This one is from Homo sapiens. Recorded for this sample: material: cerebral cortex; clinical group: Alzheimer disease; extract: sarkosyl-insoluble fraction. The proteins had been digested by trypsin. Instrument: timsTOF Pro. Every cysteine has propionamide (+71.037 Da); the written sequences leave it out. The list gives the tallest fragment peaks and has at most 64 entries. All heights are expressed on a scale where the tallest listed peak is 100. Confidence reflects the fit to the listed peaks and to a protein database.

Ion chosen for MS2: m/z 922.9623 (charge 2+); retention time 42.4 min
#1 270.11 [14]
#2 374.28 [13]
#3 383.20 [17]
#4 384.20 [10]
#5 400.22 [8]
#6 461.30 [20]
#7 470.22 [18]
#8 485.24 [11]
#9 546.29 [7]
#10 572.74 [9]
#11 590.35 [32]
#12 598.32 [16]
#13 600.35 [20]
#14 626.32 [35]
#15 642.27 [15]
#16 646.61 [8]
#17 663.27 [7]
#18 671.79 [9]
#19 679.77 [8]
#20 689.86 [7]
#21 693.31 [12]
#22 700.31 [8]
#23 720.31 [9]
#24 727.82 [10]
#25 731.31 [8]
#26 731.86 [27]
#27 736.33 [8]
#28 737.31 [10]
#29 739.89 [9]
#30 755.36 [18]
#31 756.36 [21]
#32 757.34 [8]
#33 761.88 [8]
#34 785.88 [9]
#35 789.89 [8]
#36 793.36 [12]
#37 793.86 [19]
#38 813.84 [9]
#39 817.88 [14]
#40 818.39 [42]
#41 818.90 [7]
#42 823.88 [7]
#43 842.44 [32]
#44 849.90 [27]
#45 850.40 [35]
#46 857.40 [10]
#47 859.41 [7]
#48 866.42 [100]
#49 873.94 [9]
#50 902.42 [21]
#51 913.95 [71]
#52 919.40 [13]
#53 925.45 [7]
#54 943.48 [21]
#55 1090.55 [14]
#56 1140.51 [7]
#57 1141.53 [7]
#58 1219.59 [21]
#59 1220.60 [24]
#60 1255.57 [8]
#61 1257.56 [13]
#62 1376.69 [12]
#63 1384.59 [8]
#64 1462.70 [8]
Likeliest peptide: LPGDSGVEFTHDESVKK (high, 99%)
Mods: none | Calculated monoisotopic mass: 1843.8952 Da | Mass error: +8.0 ppm | Explained intensity: 60% | Bond coverage: 13 of 16 | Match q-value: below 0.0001 | Species: Homo sapiens | Peptide ends: one end was not made by the enzyme | Order taken from the database: G3-D4, G6-V7, V15-K16
Peaks accounted for:
#1 270.11 [14] PGD internal
#2 374.28 [13] y3
#3 383.20 [17] unknown
#4 384.20 [10] unknown
#5 400.22 [8] unknown
#6 461.30 [20] y4
#7 470.22 [18] b5
#8 485.24 [11] unknown
#9 546.29 [7] unknown
#10 572.74 [9] unknown
#11 590.35 [32] y5
#12 598.32 [16] a7
#13 600.35 [20] unknown
#14 626.32 [35] b7
#15 642.27 [15] unknown
#16 646.61 [8] unknown
#17 663.27 [7] unknown
#18 671.79 [9] unknown
#19 679.77 [8] unknown
#20 689.86 [7] unknown
#21 693.31 [12] unknown
#22 700.31 [8] unknown
#23 720.31 [9] unknown
#24 727.82 [10] unknown
#25 731.31 [8] unknown
#26 731.86 [27] y13²⁺
#27 736.33 [8] b14²⁺
#28 737.31 [10] unknown
#29 739.89 [9] unknown
#30 755.36 [18] b8
#31 756.36 [21] unknown
#32 757.34 [8] unknown
#33 761.88 [8] unknown
#34 785.88 [9] unknown
#35 789.89 [8] unknown
#36 793.36 [12] unknown
#37 793.86 [19] unknown
#38 813.84 [9] unknown
#39 817.88 [14] y15²⁺
#40 818.39 [42] unknown
#41 818.90 [7] unknown
#42 823.88 [7] unknown
#43 842.44 [32] y7
#44 849.90 [27] b16²⁺
#45 850.40 [35] b16²⁺ isotope
#46 857.40 [10] y16-H2O²⁺
#47 859.41 [7] unknown
#48 866.42 [100] y16²⁺
#49 873.94 [9] unknown
#50 902.42 [21] b9
#51 913.95 [71] precursor-H2O²⁺
#52 919.40 [13] unknown
#53 925.45 [7] unknown
#54 943.48 [21] y8
#55 1090.55 [14] y9
#56 1140.51 [7] b11
#57 1141.53 [7] unknown
#58 1219.59 [21] y10
#59 1220.60 [24] y10 isotope
#60 1255.57 [8] b12
#61 1257.56 [13] unknown
#62 1376.69 [12] unknown
#63 1384.59 [8] b13
#64 1462.70 [8] y13